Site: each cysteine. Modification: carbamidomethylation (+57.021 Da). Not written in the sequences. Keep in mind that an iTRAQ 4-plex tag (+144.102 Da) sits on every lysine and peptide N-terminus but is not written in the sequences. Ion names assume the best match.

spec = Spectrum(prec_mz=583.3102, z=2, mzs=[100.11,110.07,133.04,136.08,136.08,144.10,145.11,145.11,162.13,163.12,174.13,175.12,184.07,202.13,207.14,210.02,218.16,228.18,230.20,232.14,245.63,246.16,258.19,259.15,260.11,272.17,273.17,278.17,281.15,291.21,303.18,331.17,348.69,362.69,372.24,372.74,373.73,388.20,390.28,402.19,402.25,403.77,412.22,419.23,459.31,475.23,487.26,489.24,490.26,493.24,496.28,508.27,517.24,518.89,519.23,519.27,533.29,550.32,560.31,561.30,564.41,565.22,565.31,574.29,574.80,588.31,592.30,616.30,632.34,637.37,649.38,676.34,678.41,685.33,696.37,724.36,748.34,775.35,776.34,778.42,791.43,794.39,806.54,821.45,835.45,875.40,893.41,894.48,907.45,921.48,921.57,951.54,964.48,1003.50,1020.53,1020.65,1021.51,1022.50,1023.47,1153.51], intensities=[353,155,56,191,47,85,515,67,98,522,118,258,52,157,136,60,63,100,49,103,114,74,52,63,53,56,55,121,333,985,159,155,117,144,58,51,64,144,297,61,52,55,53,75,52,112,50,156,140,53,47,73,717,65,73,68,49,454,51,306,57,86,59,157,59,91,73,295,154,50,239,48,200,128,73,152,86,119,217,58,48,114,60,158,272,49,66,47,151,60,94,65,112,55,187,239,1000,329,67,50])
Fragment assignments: {"y1": 291.21, "b4": 517.24, "whole tag": 145.11, "y3": 550.32, "y2": 390.28, "b5": 616.30, "y6": 835.45, "y4": 649.38, "b6": 776.34, "a2": 303.18, "b1": 202.13, "a4": 489.24, "b2": 331.17, "b3": 388.20, "a1": 174.13, "y7": 964.48, "a5": 588.31, "a6": 748.34, "prec-NH3++": 574.80, "y5": 778.42, "immonium C(cam)": 133.04, "b7": 875.40, "y3-NH3": 533.29}
Best match: GEGEVCVK
Probability: 0.99
Calculated monoisotopic mass: 1164.6052 Da
Cleavages seen: 7 of 7
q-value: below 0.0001
Species: Mus musculus
Observed mass: 1164.606 Da
Order not shown by the fragments: none

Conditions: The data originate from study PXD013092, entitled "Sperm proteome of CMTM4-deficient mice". Sample organism: Mus musculus. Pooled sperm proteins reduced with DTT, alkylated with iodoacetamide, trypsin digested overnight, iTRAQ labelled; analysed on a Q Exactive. Recorded for this sample: material: sperm; itraq mix: Cmtm4 knockout and wild type. Digested with trypsin. The spectra were recorded on Q Exactive.